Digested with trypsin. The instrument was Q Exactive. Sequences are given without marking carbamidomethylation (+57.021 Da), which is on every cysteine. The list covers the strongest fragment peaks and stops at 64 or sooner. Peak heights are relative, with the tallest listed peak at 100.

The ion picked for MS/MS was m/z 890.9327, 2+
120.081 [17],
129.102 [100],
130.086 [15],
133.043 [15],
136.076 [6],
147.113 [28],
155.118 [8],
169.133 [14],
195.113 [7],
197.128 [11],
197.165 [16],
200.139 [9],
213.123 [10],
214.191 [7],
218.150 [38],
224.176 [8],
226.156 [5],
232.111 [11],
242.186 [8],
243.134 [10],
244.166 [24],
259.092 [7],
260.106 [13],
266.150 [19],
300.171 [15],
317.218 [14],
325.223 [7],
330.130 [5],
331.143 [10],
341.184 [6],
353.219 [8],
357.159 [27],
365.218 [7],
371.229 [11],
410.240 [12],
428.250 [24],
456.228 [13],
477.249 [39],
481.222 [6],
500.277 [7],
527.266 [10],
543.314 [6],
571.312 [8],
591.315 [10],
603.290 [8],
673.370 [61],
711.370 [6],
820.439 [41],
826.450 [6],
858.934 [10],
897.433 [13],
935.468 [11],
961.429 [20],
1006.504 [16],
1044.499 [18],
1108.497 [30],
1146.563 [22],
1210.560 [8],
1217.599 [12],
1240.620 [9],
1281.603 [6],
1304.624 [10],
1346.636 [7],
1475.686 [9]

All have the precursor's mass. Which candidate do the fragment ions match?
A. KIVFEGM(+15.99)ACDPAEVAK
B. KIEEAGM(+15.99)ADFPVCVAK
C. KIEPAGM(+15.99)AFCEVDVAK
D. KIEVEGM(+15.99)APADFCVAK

B. Count of matched b and y ions: 4 for A, 18 for B, 5 for C and 7 for D.

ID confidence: firm
Peaks accounted for: 147.113 -> y1 | 218.150 -> y2 | 317.218 -> y3 | 477.249 -> y4 | 673.370 -> y6 | 820.439 -> y7 | 935.468 -> y8 | 1006.504 -> y9 | 1210.560 -> y11 | 1281.603 -> y12 | 242.186 -> b2 | 371.229 -> b3 | 500.277 -> b4 | 571.312 -> b5 | 961.429 -> b9 | 481.222 -> b9 2+ | 1108.497 -> b10 | 1304.624 -> b12 | 129.102 -> y1-H2O | 130.086 -> y1-NH3 | 200.139 -> y2-H2O | 1146.563 -> y11-CH4SO | 1217.599 -> y12-CH4SO | 1346.636 -> y13-CH4SO | 1475.686 -> y14-CH4SO | 224.176 -> b2-H2O | 353.219 -> b3-H2O | 711.370 -> b7-CH4SO | 897.433 -> b9-CH4SO | 1044.499 -> b10-CH4SO | 1240.620 -> b12-CH4SO | 214.191 -> a2 | 543.314 -> a5 | 858.934 -> precursor-CH4SO 2+ | 169.133 -> int PV-CO | 197.128 -> int PV | 232.111 -> int VC-CO | 243.134 -> int IE | 259.092 -> int EE | 260.106 -> int VC | 330.130 -> int EEA | 331.143 -> int CVA | 357.159 -> int PVC | 456.228 -> int PVCV | 527.266 -> int PVCVA | 120.081 -> imm. F | 133.043 -> imm. C(cam)